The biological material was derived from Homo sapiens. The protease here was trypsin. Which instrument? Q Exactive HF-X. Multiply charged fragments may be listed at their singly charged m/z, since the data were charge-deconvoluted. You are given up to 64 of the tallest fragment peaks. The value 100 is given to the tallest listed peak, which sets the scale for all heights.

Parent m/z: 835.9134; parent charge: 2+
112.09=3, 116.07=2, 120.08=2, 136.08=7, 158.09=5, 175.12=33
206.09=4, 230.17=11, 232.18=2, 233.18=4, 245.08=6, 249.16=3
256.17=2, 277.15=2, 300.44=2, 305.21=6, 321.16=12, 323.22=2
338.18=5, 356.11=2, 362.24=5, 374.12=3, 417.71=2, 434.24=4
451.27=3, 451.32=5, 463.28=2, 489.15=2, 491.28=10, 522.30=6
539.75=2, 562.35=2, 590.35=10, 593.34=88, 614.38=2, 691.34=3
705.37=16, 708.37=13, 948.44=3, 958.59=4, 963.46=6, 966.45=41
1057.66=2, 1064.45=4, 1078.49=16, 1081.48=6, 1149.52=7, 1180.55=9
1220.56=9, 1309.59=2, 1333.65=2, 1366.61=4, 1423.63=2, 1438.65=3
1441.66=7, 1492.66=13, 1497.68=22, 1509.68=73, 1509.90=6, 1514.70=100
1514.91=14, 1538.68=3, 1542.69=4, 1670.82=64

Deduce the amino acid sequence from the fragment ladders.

The precursor appears at m/z 835.9134 with charge 2+; its neutral mass is 1669.812 Da.

y ions, from the C-terminus, starting at water plus a proton (19.018):
y1 175.12: +156.10 = R
y2 338.18: +163.06 = Y
y3 451.27: +113.09 = L/I
y4 522.30: +71.03 = A
y5 593.34: +71.04 = A
y6 708.37: +115.03 = D
y8 966.45: +258.08 = a mass that would fit E + E
y9 1081.48: +115.03 = D
y10 1180.55: +99.07 = V
y11 1309.59: +129.04 = E
Intact peptide (MH+) less the final y ion: 361.23 = G with the terminal +304.21

b ions, from the N-terminus, starting at a proton (1.007):
b1 362.24: +361.23 = G with the terminal +304.21
b2 491.28: +129.04 = E
b3 590.35: +99.07 = V
b4 705.37: +115.02 = D
b6 963.46: +258.09 = a mass that would fit E + E
b7 1078.49: +115.03 = D
b8 1149.52: +71.03 = A
b9 1220.56: +71.04 = A
b10 1333.65: +113.09 = L/I
Step from the final b ion to the whole peptide (MH+ - H2O): 319.16 = a gap that may be R + Y (this step gives no order)

That gives [+304.2071]-GEVD[258.09]DAALYR; these steps do not settle the rest. L stands for leucine or isoleucine, which have the same mass.

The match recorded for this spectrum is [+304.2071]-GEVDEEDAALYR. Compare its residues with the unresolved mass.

EE weighs 258.085, for the gap of 258.09.
Total: 1669.812 Da calculated, 1669.812 Da from the precursor.

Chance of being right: 99%
Annotated peaks: 112.09 = immonium R-NH3 | 136.08 = immonium Y | 158.09 = y1-NH3 | 175.12 = y1 | 245.08 = internal-DE | 256.17 = internal-AAL | 305.21 = intact tag | 321.16 = y2-NH3 | 338.18 = y2 | 356.11 = internal-DEE-H2O | 362.24 = b1 | 374.12 = internal-DEE | 434.24 = y3-NH3 | 451.27 = y3 | 463.28 = a2 | 489.15 = internal-DEED | 491.28 = b2 | 522.30 = y4 | 562.35 = a3 | 590.35 = b3 | 593.34 = y5 | 691.34 = y6-NH3 | 705.37 = b4 | 708.37 = y6 | 948.44 = y8-H2O | 963.46 = b6 | 966.45 = y8 | 1064.45 = y9-NH3 | 1078.49 = b7 | 1081.48 = y9 | 1149.52 = b8 | 1180.55 = y10 | 1220.56 = b9 | 1309.59 = y11 | 1333.65 = b10 | 1670.82 = prec